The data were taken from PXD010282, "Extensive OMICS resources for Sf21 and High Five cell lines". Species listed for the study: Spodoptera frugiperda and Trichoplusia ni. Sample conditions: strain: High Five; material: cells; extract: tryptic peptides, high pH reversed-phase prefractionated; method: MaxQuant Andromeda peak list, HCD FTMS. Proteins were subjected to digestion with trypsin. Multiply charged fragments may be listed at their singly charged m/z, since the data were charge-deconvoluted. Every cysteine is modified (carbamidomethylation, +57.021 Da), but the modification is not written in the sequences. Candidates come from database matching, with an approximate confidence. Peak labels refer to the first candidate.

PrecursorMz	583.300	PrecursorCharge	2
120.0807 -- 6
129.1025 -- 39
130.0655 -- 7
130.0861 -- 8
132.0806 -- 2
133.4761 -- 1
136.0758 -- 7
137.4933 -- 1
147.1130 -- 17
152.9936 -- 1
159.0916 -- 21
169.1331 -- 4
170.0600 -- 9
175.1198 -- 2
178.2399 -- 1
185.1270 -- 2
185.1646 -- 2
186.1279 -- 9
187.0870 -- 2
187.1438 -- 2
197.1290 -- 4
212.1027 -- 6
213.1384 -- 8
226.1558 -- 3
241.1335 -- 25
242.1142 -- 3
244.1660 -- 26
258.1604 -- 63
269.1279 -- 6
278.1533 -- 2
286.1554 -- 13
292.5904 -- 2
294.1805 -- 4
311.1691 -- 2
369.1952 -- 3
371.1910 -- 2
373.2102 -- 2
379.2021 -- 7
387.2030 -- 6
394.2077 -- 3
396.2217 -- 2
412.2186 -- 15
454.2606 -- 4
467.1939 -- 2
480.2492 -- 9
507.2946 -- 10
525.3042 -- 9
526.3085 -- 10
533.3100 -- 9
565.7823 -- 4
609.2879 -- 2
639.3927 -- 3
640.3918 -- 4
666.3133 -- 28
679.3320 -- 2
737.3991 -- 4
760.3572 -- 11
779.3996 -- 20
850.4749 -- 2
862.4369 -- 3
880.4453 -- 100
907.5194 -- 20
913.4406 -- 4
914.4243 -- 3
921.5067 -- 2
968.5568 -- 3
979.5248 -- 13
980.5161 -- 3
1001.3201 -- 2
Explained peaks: 129.1025 is y1-H2O | 130.0861 is y1-NH3 | 147.1130 is y1 | 159.0916 is imm. W | 258.1604 is a2 | 278.1533 is y2 | 286.1554 is b2 | 369.1952 is b3-H2O | 379.2021 is y3 | 387.2030 is b3 | 480.2492 is y4 | 609.2879 is y5 | 666.3133 is y6 | 779.3996 is y7 | 862.4369 is y8-H2O | 880.4453 is y8
Suggested sequence: WVTIGETTMK (almost certain, 99%)
Mods: none
Backbone bonds with an ion: 8 of 9
Precursor neutral mass: 1164.585 Da
Residues whose order the peaks leave open: W1-V2